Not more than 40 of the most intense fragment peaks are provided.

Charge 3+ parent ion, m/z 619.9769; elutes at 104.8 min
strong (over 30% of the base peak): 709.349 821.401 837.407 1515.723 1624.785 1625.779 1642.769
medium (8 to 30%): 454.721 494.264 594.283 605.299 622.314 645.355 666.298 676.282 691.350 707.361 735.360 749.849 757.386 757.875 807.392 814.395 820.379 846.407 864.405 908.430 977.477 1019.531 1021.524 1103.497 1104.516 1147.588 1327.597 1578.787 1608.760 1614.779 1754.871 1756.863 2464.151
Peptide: TLQGLEIELQSQLSM(ox)K with an aluminium ion in place of three protons (+23.958 Da) (unlocalised) (tentative); or TIQGLEIELQSQLSM(ox)K with an aluminium ion in place of three protons (+23.958 Da); the site is not settled (tentative)
Leucine and isoleucine cannot be told apart here.
Observed mass: 1856.909 Da
Assigned peaks under the best match:
494.264 y4+
622.314 y5+
709.349 y6+
837.407 y7+
1515.723 y13+
1756.863 y15+
666.298 b6+
908.430 b8+
1021.524 b9+
605.299 y5-NH3+
645.355 y6-CH4SO+
691.350 y6-H2O+
820.379 y7-NH3+
1327.597 y11-H2O+
749.849 y13-NH3++
1625.779 y14-H2O+

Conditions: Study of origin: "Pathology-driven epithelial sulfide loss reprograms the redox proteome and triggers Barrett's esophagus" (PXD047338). Species sampled: Homo sapiens. Sample conditions: material: esophageal biopsy. The proteins were cleaved with trypsin. Source instrument: timsTOF Pro 2.